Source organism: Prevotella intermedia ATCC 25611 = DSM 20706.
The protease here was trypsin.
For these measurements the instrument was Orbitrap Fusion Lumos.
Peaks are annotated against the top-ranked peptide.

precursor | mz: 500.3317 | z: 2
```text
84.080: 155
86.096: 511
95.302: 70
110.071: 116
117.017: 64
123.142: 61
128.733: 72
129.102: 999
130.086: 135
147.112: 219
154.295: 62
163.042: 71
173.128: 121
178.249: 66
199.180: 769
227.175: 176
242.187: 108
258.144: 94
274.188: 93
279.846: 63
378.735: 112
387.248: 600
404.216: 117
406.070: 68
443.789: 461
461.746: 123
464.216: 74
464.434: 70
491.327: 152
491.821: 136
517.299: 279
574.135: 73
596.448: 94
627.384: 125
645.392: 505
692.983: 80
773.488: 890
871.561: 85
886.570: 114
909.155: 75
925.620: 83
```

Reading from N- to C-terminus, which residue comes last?
Lysine [K].

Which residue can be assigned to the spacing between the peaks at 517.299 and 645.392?
The residue matching the gap of 128.093 is lysine (K), residue mass 128.095.

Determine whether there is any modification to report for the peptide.
None to report.

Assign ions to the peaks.
- y1, 147.112
- y3, 404.216
- y4, 517.299
- y5, 645.392
- y6, 773.488
- y6 2+, 387.248
- y7, 886.570
- y7 2+, 443.789
- b2, 227.175
- b4 2+, 242.187
- b5, 596.448
- y1-H2O, 129.102
- y1-NH3, 130.086
- y2-H2O, 258.144
- y5-H2O, 627.384
- y6-NH3 2+, 378.735
- a2, 199.180
- parent-H2O 2+, 491.327
- parent-NH3 2+, 491.821
- imm. K-NH3, 84.080
- imm. L/I, 86.096

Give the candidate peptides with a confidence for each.
LLKKLQEK (99%)